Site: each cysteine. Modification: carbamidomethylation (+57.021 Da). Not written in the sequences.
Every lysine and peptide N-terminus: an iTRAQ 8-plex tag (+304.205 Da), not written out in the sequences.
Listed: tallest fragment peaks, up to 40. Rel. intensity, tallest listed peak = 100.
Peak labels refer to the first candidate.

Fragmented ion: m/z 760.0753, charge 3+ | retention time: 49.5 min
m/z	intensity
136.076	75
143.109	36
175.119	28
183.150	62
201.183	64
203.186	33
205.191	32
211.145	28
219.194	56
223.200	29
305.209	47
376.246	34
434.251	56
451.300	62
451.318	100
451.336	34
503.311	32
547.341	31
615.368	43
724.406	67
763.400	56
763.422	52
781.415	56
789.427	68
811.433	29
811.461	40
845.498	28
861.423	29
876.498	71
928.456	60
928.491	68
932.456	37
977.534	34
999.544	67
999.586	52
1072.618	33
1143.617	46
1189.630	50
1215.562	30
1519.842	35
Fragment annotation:
| m/z | ion |
|---|---|
| 305.209 | intact tag |
| 434.251 | b1 |
| 451.318 | y1 |
| 547.341 | b2 |
| 724.406 | y4 |
| 763.422 | b4 |
| 811.433 | y5 |
| 876.498 | b5 |
| 977.534 | b6 |
| 1189.630 | b8-H2O |
Candidate: EISELTETFLSGSEK [high, 99%]
Modifications: only the fixed ones
Molecular formula: C86[13C]14H164N22[15N]2O35
Mass error: -7.0 ppm
Share of listed intensity explained: 28%
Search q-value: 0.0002
Protein: GRIP domain-containing protein (GCC2, A0ABI7VZH0)
Residues: 466-480
Organism: Felis catus
Neutral mass: 2277.204 Da

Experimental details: The material is from Felis catus. Experimental condition: time: 7 days post-infection. Digestion enzyme: trypsin. The experiment used TripleTOF 5600 as its mass spectrometer.